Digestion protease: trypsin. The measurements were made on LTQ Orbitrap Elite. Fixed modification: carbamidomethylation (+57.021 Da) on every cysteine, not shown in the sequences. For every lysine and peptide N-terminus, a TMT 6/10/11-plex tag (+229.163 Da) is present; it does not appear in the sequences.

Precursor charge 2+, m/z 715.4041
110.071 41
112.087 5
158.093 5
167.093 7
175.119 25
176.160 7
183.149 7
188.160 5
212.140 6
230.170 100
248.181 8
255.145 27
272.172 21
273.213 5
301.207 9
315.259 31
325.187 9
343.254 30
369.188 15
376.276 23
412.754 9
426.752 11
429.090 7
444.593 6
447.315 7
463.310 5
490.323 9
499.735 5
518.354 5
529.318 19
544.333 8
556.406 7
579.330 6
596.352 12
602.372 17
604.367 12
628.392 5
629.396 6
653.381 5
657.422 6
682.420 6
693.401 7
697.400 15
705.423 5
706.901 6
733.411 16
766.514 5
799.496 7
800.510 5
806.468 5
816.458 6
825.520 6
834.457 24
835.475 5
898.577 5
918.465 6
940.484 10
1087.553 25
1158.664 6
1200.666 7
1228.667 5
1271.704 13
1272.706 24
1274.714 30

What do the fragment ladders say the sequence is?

The 2+ precursor at m/z 715.4041 corresponds to a neutral mass of 1428.794 Da.

The y ladder begins at 19.018 (water plus a proton) and is read from the C-terminus:
y1 175.119: +156.101 = R
y2 272.172: +97.053 = P
y 596.352: +324.180 = residues left unassigned
y 697.400: +101.048 = T
y 940.484: +243.084 = perhaps D + Q, or E + N, or G + W (order unknown)
y 1087.553: +147.069 = F
Going from the last y ion to the whole peptide (MH+): 342.25 = L/I with the terminal +229.16

With a proton (1.007) as the starting point, the b ladder from the N-terminus reads:
b1 343.254: +342.247 = L/I with the terminal +229.16
b2 490.323: +147.069 = F
b3 604.367: +114.044 = N
b4 733.411: +129.044 = E
b5 834.457: +101.046 = T

These steps get as far as LFNET[324.180]PR, leaving the gaps open. Read L as L or I.

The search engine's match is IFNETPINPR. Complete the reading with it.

324.180 Da is PIN, whose residues add up to 324.180.
Peptide mass: 1428.793 Da (calculated).

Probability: 99%
Labelled peaks: y1 at 175.119 | y2 at 272.172 | y5 at 596.352 | y6 at 697.400 | y8 at 940.484 | y9 at 1087.553 | b1 at 343.254 | b2 at 490.323 | b3 at 604.367 | b4 at 733.411 | b5 at 834.457 | y1-NH3 at 158.093 | y2-NH3 at 255.145 | y3-NH3 at 369.188 | y5-NH3 at 579.330 | a1 at 315.259 | internal PIN at 325.187 | immonium R-NH3 at 112.087 | intact tag at 230.170